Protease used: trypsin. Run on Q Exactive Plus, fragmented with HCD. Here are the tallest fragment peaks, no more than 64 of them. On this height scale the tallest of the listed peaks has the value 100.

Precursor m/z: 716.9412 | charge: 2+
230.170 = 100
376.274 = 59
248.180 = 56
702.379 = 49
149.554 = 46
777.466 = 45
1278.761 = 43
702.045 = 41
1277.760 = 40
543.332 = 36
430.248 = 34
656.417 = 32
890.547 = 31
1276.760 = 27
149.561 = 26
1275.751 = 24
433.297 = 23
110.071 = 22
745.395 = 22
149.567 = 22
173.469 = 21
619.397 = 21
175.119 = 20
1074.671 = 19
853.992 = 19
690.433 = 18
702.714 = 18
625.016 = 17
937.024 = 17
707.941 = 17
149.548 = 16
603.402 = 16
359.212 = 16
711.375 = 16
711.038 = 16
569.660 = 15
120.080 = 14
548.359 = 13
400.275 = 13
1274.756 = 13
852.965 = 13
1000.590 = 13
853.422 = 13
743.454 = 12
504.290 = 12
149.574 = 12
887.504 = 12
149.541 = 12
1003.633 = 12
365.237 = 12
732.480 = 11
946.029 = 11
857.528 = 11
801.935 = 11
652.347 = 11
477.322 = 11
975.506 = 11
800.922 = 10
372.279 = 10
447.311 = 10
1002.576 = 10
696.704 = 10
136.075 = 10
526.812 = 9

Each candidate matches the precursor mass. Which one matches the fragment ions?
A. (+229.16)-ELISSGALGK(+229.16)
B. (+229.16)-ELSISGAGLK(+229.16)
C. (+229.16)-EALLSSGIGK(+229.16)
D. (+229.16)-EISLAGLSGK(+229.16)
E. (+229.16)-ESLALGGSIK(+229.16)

Answer: C
The b and y ion matches total 6 for A, 4 for B, 15 for C, 7 for D and 5 for E.

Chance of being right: 0.99
Ion assignments:
230.170 → whole tag
376.274 → y1
777.466 → y6
543.332 → b3
430.248 → b2
656.417 → b4
890.547 → y7
433.297 → y2
1074.671 → y9
690.433 → y5
707.941 → parent-18^2
603.402 → y4
359.212 → b1
1000.590 → b8
743.454 → b5
887.504 → b7
1003.633 → y8